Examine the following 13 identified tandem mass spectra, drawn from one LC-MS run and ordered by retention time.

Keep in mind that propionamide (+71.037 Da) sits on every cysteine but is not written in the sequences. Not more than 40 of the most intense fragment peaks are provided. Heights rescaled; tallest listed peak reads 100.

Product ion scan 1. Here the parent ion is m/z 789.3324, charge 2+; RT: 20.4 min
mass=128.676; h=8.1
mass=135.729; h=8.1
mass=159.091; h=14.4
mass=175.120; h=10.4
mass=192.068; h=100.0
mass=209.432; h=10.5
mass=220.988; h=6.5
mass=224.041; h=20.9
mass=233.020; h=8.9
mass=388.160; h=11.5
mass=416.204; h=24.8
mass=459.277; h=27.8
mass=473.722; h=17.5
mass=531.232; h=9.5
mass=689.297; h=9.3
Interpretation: SNWEDDEQDRQR 0.99
Theoretical neutral mass: 1576.6502 Da
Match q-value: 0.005
Residues the ladder does not order: S1-W3, E7-D9, R10-Q11
Fragment matches:
m/z 159.09: imm W
m/z 175.12: y1
m/z 388.16: b3
m/z 416.20: y6^2
m/z 459.28: y3
m/z 473.72: y7^2
m/z 531.23: y8^2

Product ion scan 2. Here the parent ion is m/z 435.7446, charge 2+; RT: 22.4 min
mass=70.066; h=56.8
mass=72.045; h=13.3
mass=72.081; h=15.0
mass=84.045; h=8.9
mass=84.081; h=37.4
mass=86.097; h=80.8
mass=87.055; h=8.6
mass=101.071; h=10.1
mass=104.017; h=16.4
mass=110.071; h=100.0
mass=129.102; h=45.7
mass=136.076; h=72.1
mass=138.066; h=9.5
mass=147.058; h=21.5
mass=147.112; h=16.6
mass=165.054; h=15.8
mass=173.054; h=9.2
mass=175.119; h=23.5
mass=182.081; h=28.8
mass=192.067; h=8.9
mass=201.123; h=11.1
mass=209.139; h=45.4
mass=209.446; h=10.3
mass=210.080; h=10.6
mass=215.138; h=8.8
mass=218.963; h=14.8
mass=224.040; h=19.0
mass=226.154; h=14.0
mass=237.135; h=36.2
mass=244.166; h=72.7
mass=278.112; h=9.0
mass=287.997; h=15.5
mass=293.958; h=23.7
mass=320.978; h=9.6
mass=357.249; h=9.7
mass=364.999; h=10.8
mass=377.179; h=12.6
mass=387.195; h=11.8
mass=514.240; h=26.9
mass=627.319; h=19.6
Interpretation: HVYNLPK 0.98
Theoretical neutral mass: 869.4759 Da
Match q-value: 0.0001
Residues the ladder does not order: H1-V2, Y3-N4
Fragment matches:
m/z 70.07: imm P
m/z 72.08: imm V
m/z 84.08: imm K-NH3
m/z 86.10: imm L/I
m/z 87.06: imm N
m/z 110.07: imm H
m/z 129.10: y1-H2O
m/z 136.08: imm Y
m/z 147.11: y1
m/z 209.14: a2
m/z 226.15: y2-H2O
m/z 237.14: b2
m/z 244.17: y2
m/z 278.11: int. YN
m/z 357.25: y3
m/z 377.18: int. VYN
m/z 514.24: b4
m/z 627.32: b5

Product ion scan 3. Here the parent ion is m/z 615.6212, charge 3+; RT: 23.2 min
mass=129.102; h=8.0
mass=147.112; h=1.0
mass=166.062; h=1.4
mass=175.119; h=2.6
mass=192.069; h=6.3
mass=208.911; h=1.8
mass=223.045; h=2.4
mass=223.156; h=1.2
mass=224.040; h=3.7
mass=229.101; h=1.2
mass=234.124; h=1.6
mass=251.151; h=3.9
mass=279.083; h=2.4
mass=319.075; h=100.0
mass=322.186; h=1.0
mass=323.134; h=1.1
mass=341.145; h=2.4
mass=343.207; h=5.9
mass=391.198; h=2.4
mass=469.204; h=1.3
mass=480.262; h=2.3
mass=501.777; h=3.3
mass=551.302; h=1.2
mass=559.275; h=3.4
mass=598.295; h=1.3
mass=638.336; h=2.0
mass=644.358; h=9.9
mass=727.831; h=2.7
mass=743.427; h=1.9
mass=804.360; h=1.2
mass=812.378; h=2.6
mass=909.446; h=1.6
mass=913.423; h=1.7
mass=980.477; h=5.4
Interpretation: KFDPMGQQTCSAHPAR 0.90
Theoretical neutral mass: 1843.8458 Da
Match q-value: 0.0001
Residues the ladder does not order: K1-D3, P4-Q7, P14-A15
Fragment matches:
m/z 175.12: y1
m/z 343.21: y3
m/z 391.20: b3
m/z 480.26: y4
m/z 551.30: y5
m/z 638.34: y6
m/z 727.83: y13^2
m/z 804.36: b7
m/z 812.38: y7
m/z 913.42: y8

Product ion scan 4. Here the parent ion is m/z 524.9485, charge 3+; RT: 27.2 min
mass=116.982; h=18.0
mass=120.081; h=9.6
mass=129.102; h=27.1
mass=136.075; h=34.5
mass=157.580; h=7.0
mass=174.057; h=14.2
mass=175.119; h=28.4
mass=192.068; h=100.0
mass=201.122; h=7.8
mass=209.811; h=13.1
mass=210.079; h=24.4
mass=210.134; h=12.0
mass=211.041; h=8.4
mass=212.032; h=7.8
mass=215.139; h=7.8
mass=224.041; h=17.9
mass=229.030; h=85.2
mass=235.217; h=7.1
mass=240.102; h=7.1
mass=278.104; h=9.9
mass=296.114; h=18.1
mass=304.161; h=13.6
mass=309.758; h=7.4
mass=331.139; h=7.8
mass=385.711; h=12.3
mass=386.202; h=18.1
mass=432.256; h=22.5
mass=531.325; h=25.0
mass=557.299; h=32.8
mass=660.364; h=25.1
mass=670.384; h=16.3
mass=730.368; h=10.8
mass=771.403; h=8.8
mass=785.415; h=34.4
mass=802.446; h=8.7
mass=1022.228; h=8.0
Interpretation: LRATDLDQEVKER 0.99
Theoretical neutral mass: 1571.8267 Da
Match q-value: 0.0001
Residues the ladder does not order: R2-D5
Fragment matches:
m/z 175.12: y1
m/z 304.16: y2
m/z 385.71: y6-H2O^2
m/z 386.20: y6-NH3^2
m/z 432.26: y3
m/z 531.33: y4
m/z 557.30: b5
m/z 660.36: y5
m/z 670.38: b6
m/z 730.37: y12^2
m/z 771.40: y6-NH3
m/z 785.42: b7

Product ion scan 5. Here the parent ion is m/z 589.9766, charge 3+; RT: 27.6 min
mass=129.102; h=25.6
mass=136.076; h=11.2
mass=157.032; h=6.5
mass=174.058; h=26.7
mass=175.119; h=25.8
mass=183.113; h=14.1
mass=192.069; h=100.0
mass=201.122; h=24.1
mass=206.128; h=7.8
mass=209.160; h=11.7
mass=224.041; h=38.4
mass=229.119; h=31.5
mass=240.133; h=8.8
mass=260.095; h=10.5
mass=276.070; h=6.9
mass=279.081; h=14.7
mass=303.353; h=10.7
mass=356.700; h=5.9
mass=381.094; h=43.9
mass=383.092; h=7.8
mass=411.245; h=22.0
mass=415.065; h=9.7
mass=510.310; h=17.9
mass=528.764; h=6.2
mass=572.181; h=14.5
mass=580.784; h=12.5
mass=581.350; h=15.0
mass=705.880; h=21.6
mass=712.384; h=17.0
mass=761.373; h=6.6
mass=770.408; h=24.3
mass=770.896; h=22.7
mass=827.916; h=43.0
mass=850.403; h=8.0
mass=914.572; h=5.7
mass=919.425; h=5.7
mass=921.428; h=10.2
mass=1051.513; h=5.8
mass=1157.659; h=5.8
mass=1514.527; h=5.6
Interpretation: LDEGLRKEDMAVHVR 0.99
Theoretical neutral mass: 1766.9098 Da
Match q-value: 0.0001
Residues the ladder does not order: G4-D9, H13-V14
Fragment matches:
m/z 175.12: y1
m/z 201.12: a2
m/z 206.13: y3^2
m/z 229.12: b2
m/z 356.70: y6^2
m/z 411.25: y3
m/z 510.31: y4
m/z 528.76: b9^2
m/z 581.35: y5
m/z 705.88: y12^2
m/z 712.38: y6
m/z 770.41: y13^2
m/z 827.92: y14^2

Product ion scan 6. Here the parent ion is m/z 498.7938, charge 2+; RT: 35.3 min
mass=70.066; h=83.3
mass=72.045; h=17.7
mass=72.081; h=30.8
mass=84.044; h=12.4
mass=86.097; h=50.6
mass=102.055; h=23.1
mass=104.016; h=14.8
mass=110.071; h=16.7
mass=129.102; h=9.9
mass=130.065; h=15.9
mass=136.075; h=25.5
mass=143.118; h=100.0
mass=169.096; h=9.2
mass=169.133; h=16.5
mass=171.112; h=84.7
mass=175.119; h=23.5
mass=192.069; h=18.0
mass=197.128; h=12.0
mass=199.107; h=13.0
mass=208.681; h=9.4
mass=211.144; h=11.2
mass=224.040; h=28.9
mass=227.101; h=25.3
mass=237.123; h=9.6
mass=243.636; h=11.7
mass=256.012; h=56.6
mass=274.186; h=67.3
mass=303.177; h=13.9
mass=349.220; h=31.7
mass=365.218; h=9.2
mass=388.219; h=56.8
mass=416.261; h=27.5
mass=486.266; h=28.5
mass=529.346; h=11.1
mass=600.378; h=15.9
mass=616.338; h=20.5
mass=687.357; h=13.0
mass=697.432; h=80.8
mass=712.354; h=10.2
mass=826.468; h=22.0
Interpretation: AVEPALLQR 0.99
Theoretical neutral mass: 995.5764 Da
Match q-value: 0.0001
Residues the ladder does not order: A1-V2
Fragment matches:
m/z 70.07: imm P
m/z 72.08: imm V
m/z 84.04: imm E-H2O
m/z 86.10: imm L/I
m/z 102.06: imm E
m/z 143.12: a2
m/z 169.10: int. PA
m/z 171.11: b2
m/z 175.12: y1
m/z 199.11: int. EP-CO
m/z 227.10: int. EP
m/z 303.18: y2
m/z 349.22: y6^2
m/z 416.26: y3
m/z 529.35: y4
m/z 600.38: y5
m/z 697.43: y6
m/z 826.47: y7

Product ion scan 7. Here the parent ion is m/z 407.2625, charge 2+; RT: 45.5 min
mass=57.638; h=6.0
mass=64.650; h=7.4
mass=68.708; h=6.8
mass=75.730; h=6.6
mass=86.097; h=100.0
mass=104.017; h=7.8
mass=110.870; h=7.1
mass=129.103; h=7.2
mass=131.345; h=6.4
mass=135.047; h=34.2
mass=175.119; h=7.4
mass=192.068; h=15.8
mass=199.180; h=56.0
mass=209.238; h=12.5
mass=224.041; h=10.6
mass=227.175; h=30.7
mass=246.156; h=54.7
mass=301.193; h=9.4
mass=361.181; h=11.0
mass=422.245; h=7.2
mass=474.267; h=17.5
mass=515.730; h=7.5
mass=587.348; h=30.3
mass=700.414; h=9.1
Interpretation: LLILDAR 0.99
Theoretical neutral mass: 812.5120 Da
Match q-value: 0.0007
Residues the ladder does not order: none
Fragment matches:
m/z 86.10: imm L/I
m/z 175.12: y1
m/z 199.18: a2
m/z 227.18: b2
m/z 246.16: y2
m/z 361.18: y3
m/z 474.27: y4
m/z 587.35: y5

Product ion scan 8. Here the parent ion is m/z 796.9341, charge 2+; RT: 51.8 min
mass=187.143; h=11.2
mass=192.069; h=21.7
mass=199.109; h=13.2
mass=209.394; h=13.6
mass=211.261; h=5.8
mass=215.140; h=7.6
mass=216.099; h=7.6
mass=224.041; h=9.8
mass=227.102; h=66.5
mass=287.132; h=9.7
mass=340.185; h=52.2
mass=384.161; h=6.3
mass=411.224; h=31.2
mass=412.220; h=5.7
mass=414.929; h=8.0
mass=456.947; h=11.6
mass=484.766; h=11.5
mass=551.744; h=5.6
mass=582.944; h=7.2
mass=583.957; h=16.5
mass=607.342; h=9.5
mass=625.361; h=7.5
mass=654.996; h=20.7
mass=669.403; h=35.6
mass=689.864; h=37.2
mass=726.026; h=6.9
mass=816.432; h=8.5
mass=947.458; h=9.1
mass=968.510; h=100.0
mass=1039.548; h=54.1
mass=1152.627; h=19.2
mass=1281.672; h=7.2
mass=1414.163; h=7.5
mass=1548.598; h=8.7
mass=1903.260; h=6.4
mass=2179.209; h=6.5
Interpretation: TLPEIAPSDPVQIGR 0.90
Theoretical neutral mass: 1591.8570 Da
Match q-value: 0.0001
Residues the ladder does not order: T1-L2, P7-D9, P10-R15
Fragment matches:
m/z 187.14: a2
m/z 199.11: int. PE-CO
m/z 215.14: b2
m/z 227.10: int. PE
m/z 340.19: int. LPE
m/z 411.22: int. PEIA
m/z 484.77: y9^2
m/z 607.34: b6-H2O
m/z 625.36: b6
m/z 669.40: y6
m/z 689.86: y13^2
m/z 968.51: y9
m/z 1039.55: y10
m/z 1152.63: y11
m/z 1281.67: y12

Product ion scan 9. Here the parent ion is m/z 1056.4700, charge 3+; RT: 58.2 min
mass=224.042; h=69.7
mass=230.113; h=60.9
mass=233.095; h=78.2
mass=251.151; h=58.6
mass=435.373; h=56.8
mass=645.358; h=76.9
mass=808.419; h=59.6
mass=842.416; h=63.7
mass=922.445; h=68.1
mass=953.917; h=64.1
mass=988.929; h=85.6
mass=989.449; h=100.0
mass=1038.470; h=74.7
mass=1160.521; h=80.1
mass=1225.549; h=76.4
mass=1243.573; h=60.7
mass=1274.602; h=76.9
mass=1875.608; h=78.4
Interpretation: MTEEEVEMLVAGHEDSNGCINYEELVR 0.90
Theoretical neutral mass: 3166.3893 Da
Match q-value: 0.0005
Residues the ladder does not order: M1-T2, V6-E7, M8-L9, A11-I20, E23-R27
Fragment matches:
m/z 233.10: b2
m/z 645.36: y5
m/z 808.42: y6
m/z 922.45: y7
m/z 988.93: y17^2
m/z 1038.47: y18^2
m/z 1160.52: y20^2
m/z 1274.60: y22^2

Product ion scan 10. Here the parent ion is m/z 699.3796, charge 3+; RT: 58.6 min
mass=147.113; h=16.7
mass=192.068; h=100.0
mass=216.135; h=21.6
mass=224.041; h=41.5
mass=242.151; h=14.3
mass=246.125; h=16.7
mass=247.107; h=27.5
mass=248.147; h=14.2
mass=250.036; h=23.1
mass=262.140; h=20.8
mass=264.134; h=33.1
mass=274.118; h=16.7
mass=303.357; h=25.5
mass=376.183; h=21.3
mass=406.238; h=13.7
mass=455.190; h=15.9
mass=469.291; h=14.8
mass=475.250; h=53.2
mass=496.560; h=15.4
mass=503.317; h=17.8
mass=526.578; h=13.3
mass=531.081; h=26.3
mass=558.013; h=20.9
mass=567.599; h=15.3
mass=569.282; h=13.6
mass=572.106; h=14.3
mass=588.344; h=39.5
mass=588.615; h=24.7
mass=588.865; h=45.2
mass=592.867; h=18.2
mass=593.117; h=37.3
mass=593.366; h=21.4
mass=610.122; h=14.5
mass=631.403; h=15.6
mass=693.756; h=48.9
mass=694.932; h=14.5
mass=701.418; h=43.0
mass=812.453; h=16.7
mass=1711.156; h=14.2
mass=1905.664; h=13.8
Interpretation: QYYLSKIEELQLIVNDK 0.90
Theoretical neutral mass: 2095.1201 Da
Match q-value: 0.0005
Residues the ladder does not order: Q1-Y3, L4-Q11
Fragment matches:
m/z 147.11: y1
m/z 262.14: y2
m/z 264.13: a2
m/z 274.12: b2-H2O
m/z 376.18: y3
m/z 406.24: y7-H2O^2
m/z 455.19: b3
m/z 475.25: y4
m/z 569.28: b9-NH3^2
m/z 701.42: y6
m/z 812.45: y7-NH3

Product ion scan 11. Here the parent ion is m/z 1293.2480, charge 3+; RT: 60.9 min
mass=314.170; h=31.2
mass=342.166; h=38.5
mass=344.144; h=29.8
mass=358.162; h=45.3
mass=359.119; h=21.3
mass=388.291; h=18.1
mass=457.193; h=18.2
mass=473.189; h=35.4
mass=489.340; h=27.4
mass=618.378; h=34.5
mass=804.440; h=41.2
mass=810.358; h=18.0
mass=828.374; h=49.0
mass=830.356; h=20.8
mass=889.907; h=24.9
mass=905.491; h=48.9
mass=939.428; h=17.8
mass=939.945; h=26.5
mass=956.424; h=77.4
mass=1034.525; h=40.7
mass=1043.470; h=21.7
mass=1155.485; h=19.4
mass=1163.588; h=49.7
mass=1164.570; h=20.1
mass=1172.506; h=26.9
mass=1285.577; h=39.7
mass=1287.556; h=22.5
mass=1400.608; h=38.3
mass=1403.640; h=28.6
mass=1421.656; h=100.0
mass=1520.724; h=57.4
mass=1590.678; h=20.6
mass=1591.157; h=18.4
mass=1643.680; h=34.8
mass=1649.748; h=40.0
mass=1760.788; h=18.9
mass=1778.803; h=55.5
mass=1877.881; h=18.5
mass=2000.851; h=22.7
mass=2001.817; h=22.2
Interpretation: [Acetyl]-ADIDNKEQSELDQDLEDVEEVEEEETGEETKIK 0.99
Theoretical neutral mass: 3876.7284 Da
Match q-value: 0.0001
Residues the ladder does not order: A1-I3, N5-E7, Q13-D14, L15-D17, G27-E28, K31-K33
Fragment matches:
m/z 314.17: a3
m/z 342.17: b3
m/z 344.14: int. DID
m/z 358.16: int. ELD
m/z 359.12: int. DQD
m/z 388.29: y3
m/z 457.19: b4
m/z 473.19: int. DLED
m/z 489.34: y4
m/z 618.38: y5
m/z 804.44: y7
m/z 810.36: b7-H2O
m/z 828.37: b7
m/z 889.91: y15^2
m/z 905.49: y8
m/z 939.43: y16^2
m/z 956.42: b8
m/z 1034.53: y9
m/z 1043.47: b9
m/z 1155.49: b10-NH3
m/z 1163.59: y10
m/z 1172.51: b10
m/z 1285.58: b11
m/z 1287.56: prec-NH3^3
m/z 1400.61: b12
m/z 1403.64: y12-H2O
m/z 1421.66: y12
m/z 1520.72: y13
m/z 1643.68: b14
m/z 1649.75: y14
m/z 1760.79: y15-H2O
m/z 1778.80: y15
m/z 1877.88: y16
m/z 2000.85: b17

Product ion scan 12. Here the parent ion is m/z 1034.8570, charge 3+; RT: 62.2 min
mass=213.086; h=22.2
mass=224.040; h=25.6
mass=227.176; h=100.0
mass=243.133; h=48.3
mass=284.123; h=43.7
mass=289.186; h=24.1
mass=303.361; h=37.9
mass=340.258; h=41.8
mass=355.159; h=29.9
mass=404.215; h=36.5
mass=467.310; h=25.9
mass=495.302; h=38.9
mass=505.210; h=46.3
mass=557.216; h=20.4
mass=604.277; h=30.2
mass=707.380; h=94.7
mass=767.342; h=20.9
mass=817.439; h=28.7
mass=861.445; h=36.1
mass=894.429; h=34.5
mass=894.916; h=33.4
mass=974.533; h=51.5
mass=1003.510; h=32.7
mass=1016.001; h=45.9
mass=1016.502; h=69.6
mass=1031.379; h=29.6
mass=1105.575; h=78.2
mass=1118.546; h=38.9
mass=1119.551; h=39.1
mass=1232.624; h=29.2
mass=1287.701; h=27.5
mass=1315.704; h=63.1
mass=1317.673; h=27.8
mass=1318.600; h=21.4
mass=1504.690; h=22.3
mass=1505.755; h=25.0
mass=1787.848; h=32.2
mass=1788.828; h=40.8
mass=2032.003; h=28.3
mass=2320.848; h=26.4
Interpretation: RQPIPDPGLMPLPDAASDLDWSNLVDAAK 0.90
Theoretical neutral mass: 3101.5492 Da
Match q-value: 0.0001
Residues the ladder does not order: R1-I4, P5-D6, P7-G8, P11-L12, P13-L19, S22-V25, A27-K29
Fragment matches:
m/z 284.12: int. PDA
m/z 289.19: y3
m/z 355.16: int. PDAA
m/z 404.22: y4
m/z 467.31: a4
m/z 495.30: b4
m/z 557.22: int. PDAASD
m/z 707.38: b6
m/z 817.44: y8
m/z 861.45: b8
m/z 894.43: y17^2
m/z 974.53: b9
m/z 1003.51: y9
m/z 1105.58: b10
m/z 1118.55: y10
m/z 1119.55: y10 13C
m/z 1315.70: b12
m/z 1787.85: y17

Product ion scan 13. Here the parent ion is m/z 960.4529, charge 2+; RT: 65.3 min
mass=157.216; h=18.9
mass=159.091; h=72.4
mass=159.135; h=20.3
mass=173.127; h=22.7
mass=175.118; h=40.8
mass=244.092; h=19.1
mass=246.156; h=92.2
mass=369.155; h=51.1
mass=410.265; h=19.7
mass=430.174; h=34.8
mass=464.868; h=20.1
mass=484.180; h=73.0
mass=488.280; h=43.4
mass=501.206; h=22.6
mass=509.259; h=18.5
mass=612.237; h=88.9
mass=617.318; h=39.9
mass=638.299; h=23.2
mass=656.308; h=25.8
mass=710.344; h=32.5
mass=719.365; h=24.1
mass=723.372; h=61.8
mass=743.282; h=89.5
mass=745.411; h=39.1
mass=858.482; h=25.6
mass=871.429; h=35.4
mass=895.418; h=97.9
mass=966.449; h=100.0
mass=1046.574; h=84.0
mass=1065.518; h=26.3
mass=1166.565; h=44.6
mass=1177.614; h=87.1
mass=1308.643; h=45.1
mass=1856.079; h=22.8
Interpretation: [Gln->pyro-Glu]-QAWDQMMSTLKELEAR 0.99
Theoretical neutral mass: 1918.8917 Da
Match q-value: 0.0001
Residues the ladder does not order: Q1-W3, S8-L10, L13-E14
Fragment matches:
m/z 159.09: imm W
m/z 175.12: y1
m/z 244.09: int. DQ
m/z 246.16: y2
m/z 369.16: b3
m/z 484.18: b4
m/z 488.28: y4
m/z 501.21: int. AWDQ
m/z 612.24: b5
m/z 617.32: y5
m/z 710.34: y12-NH3^2
m/z 743.28: b6
m/z 745.41: y6
m/z 1046.57: y9
m/z 1177.61: y10
m/z 1308.64: y11

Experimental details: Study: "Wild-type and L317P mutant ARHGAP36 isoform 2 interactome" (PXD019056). The material is from Mus musculus. Conditions of this sample: strain: NIH-3T3; material: fibroblast cells; treatment: retroviral transduction of ARHGAP36-LAP; time: 24 hours after transduction; medium: DMEM with 10% calf serum; extract: LAP tandem affinity purification (anti-GFP and S-protein beads), on-bead digest. enzyme=trypsin.